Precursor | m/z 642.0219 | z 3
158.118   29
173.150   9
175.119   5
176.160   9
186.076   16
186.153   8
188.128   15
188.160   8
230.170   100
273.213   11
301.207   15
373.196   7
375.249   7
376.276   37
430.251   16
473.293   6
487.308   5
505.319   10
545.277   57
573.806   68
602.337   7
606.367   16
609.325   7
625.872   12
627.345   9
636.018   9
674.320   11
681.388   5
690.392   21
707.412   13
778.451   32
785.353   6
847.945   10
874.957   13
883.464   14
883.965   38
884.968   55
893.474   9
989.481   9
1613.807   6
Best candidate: (tmt)-AEN(deam)EK(tmt)DATTEK(tmt) (very strong, 99%)
Modified residues: a TMT 6/10/11-plex tag on the N-terminus, deamidation on N3, a TMT 6/10/11-plex tag on K5 and a TMT 6/10/11-plex tag on K11 | Calculated mass: 1923.0405 Da | Matched intensity: 63% | Source protein: Ryanodine receptor 1 (Ryr1, E9PZQ0) | Residues: 1374-1384 | Observed mass: 1923.044 Da | Residues the ladder does not order: none
Matched peaks:
158.118   29 <?>
173.150   9 <?>
175.119   5 <?>
176.160   9 <?>
186.076   16 <?>
186.153   8 <?>
188.128   15 <?>
188.160   8 <?>
230.170   100 <whole tag>
273.213   11 <a1>
301.207   15 <b1>
373.196   7 <?>
375.249   7 <?>
376.276   37 <y1>
430.251   16 <b2>
473.293   6 <internal K(tmt)D>
487.308   5 <y2-H2O>
505.319   10 <y2>
545.277   57 <b3>
573.806   68 <b6²⁺>
602.337   7 <internal N(deam)EK(tmt)>
606.367   16 <y3>
609.325   7 <b7²⁺>
625.872   12 <y7²⁺>
627.345   9 <?>
636.018   9 <prec-H2O³⁺>
674.320   11 <b4>
681.388   5 <y8-H2O²⁺>
690.392   21 <y8²⁺>
707.412   13 <y4>
778.451   32 <y5>
785.353   6 <?>
847.945   10 <?>
874.957   13 <?>
883.464   14 <?>
883.965   38 <?>
884.968   55 <?>
893.474   9 <y6>
989.481   9 <?>
1613.807   6 <?>

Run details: Organism(s): Mus musculus. Recorded for this sample: strain: C57BL/6 background; material: tibialis anterior muscle; health: mixed: healthy and Duchenne muscular dystrophy models; time: 16 weeks of age; multiplexed genotypes: wild type, mdx, mdx52 (3 mice each); fraction: IEF fraction 29. The digesting enzyme was trypsin. The mass spectrometer used was Q Exactive, with HCD as the fragmentation method.